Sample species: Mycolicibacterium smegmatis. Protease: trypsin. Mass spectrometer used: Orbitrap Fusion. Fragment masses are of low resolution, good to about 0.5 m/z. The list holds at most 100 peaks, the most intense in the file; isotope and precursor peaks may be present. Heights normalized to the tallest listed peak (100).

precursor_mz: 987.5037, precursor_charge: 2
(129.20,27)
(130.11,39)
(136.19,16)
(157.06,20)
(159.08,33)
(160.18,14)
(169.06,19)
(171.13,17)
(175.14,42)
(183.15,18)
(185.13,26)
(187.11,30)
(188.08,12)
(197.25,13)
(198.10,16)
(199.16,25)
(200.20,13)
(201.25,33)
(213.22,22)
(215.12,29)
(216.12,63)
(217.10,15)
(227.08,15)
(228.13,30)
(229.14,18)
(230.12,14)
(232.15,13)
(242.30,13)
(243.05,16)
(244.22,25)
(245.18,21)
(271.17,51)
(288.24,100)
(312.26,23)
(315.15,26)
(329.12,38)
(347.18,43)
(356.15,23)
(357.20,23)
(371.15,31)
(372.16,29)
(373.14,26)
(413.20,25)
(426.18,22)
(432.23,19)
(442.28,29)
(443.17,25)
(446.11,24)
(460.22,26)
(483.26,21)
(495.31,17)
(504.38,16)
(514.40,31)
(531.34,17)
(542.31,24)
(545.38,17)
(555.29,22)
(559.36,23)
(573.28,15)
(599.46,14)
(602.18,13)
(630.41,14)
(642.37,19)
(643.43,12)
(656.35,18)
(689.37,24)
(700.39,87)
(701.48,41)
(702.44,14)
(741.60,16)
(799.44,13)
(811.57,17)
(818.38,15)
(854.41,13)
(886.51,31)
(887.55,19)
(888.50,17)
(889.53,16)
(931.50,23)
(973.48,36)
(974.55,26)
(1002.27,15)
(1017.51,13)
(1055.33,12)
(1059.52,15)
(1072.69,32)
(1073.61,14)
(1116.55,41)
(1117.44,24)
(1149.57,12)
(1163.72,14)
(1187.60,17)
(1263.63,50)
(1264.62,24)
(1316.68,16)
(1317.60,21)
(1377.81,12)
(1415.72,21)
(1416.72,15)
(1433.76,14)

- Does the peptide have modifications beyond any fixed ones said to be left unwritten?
  Negative.

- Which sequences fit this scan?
  - SAGMIVVEDVSWPVTDLR (99%)

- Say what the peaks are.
  y1 = 175.14, y2 = 288.24, y4 = 504.38, y6 = 700.39, y7 = 886.51, y8 = 973.48, y9 = 1072.69, y10 = 1187.60, y11 = 1316.68, y12 = 1415.72, b3 = 216.12, b4 = 347.18, b5 = 460.22, b6 = 559.36, y2-NH3 = 271.17, b3-H2O = 198.10, b4-H2O = 329.12, b5-H2O = 442.28, a5 = 432.23, a6 = 531.34, a7 = 630.41, y6 13C = 701.48, y7 13C = 887.55, y8 13C = 974.55, y9 13C = 1073.61, y12 13C = 1416.72

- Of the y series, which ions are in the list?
  y1, y2, y4, y6, y7, y8, y9, y10, y11 and y12.

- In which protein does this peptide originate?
  Fimbrial assembly protein FimA (MSMEG_1680, A0QT18), residues 163 to 180.

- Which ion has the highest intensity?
  The peak at m/z 288.24 is y2: the last 2 residues (LR), charge 1+.